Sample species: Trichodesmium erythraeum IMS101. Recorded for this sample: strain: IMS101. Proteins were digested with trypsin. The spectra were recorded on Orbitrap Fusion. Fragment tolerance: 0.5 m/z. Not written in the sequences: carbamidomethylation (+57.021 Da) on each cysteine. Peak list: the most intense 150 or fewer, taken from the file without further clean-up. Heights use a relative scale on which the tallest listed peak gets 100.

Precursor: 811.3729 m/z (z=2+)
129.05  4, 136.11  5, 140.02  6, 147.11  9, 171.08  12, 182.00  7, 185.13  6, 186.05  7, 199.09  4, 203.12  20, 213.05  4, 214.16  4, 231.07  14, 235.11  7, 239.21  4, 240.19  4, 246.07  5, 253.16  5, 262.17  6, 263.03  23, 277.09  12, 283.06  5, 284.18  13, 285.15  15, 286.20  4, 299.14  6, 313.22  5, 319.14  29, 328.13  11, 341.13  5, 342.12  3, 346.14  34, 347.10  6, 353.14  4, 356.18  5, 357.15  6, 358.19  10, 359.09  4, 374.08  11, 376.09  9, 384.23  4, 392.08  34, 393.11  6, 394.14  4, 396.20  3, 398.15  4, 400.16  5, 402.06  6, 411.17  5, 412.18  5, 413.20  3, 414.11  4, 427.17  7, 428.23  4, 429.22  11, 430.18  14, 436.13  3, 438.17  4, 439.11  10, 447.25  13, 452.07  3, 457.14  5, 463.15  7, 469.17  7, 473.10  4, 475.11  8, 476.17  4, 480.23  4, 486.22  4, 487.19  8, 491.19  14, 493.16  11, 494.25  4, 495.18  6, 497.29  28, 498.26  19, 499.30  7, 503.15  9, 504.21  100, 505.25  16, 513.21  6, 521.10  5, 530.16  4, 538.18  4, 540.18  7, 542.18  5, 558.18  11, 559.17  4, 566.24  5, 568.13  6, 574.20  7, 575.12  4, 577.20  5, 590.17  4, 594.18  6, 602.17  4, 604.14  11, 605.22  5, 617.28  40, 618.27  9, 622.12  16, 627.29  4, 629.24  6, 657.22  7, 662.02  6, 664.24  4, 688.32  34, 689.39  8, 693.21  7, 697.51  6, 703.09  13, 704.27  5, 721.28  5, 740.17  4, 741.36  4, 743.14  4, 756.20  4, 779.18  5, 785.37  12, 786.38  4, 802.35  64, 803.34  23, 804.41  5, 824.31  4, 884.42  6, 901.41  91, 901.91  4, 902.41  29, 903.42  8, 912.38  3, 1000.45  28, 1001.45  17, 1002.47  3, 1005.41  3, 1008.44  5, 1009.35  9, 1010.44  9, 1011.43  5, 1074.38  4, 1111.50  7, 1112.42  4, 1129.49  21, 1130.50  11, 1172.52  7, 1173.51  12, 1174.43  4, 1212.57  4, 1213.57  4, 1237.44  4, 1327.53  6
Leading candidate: TEDM[Oxidation]EVVNAIGQGDK 99%
Modified residues: oxidation on M4
Intensity explained: 45%
Backbone bonds with an ion: 12 of 14
Observed mass: 1620.731 Da
Residues the ladder does not order: T1-E2, V7-N8
Fragment assignments:
129.05 → y(1)-H2O
147.11 → y(1)
203.12 → a(2)
213.05 → b(2)-H2O
231.07 → b(2)
262.17 → y(2)
319.14 → y(3)
328.13 → b(3)-H2O
346.14 → b(3)
429.22 → y(4)-H2O
430.18 → y(4)-NH3
447.25 → y(4)
475.11 → b(4)-H2O
486.22 → y(5)-H2O
487.19 → y(5)-NH3
493.16 → b(4)
494.25 → b(4) M+1
504.21 → y(5)
505.25 → y(5) M+1
594.18 → a(5)
604.14 → b(5)-H2O
605.22 → b(5)-H2O M+1
617.28 → y(6)
618.27 → y(6) M+1
622.12 → b(5)
688.32 → y(7)
689.39 → y(7) M+1
693.21 → a(6)
721.28 → b(6)
785.37 → y(8)-NH3
786.38 → y(8)-NH3 M+1
884.42 → y(9)-NH3
901.41 → y(9)
1000.45 → y(10)
1001.45 → y(10) M+1
1005.41 → b(9)
1111.50 → y(11)-H2O
1112.42 → y(11)-H2O M+1
1129.49 → y(11)
1130.50 → y(11) M+1